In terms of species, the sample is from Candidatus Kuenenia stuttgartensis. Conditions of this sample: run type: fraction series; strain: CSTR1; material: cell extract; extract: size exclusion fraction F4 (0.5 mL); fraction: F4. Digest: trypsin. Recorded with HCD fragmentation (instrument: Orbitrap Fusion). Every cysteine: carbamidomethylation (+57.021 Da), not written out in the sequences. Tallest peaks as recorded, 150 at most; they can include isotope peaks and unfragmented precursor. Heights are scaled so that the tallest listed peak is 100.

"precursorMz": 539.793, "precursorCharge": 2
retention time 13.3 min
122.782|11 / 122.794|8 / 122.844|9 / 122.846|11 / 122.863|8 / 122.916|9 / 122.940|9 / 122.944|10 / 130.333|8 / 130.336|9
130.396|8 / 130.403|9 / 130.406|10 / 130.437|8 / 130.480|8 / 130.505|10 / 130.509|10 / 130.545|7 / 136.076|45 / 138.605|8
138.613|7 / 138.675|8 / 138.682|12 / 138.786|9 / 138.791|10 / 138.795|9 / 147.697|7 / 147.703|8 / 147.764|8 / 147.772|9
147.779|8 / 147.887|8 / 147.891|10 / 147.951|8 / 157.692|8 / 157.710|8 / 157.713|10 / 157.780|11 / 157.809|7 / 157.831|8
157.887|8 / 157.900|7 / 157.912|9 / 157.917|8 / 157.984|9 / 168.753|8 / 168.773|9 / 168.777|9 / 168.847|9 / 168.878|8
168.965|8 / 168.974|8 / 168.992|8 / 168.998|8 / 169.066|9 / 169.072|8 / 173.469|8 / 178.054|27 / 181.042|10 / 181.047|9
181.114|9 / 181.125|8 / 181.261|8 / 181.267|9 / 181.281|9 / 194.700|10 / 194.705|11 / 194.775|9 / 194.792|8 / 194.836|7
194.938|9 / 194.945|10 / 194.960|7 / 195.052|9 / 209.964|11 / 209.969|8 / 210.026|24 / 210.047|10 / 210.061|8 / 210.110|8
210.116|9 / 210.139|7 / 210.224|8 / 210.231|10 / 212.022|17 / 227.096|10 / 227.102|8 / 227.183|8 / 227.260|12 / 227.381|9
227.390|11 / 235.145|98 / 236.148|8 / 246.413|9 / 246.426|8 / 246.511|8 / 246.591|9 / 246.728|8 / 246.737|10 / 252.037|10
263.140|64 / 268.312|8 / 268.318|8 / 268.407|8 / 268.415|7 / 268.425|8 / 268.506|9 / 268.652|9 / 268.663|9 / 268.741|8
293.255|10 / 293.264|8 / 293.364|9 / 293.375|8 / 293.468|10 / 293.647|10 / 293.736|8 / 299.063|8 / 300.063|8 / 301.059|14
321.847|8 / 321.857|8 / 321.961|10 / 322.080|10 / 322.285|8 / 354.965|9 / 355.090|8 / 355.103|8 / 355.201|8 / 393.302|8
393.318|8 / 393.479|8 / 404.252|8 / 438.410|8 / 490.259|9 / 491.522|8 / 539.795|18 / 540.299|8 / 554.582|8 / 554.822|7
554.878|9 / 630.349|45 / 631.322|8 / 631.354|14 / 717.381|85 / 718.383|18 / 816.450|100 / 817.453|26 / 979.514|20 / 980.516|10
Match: VYVSPEKEK
Est. probability: 90%
PTMs: none; Elemental formula: C49H79N11O16; Observed mass: 1077.571 Da
Labelled peaks: y7 at 816.450; a2 at 235.145; y6 at 717.381; b2 at 263.140; y5 at 630.349; imm Y at 136.076; y7 M+1 at 817.453; y8 at 979.514; p++ at 539.795; y6 M+1 at 718.383; y5 M+1 at 631.354; y8 M+1 at 980.516; y8++ at 490.259; p++ M+1 at 540.299; a2 M+1 at 236.148; int(PEK) at 355.201; y3 at 404.252